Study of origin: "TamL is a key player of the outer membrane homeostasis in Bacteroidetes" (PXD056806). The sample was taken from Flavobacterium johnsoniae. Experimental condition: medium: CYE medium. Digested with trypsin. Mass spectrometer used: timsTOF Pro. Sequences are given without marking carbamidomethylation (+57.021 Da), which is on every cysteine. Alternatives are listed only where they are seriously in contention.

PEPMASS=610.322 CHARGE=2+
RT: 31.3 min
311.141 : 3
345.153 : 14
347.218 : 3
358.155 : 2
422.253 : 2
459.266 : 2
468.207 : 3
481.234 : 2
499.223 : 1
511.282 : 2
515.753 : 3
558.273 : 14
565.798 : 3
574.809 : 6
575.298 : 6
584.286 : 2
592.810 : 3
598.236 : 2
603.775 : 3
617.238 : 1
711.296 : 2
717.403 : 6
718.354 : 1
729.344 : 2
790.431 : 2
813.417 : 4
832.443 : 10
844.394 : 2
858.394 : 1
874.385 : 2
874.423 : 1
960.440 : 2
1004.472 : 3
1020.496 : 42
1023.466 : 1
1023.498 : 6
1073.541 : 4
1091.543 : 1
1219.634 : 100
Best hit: AKGMDELQSLK [very high]
Elemental formula: C51H90N14O18S; Observed mass: 1218.629 Da
Peaks accounted for:
565.798 y10-H2O(2+)
574.809 y10(2+)
717.403 y6
832.443 y7
960.440 b9
1020.496 y9
1073.541 b10
1219.634 prec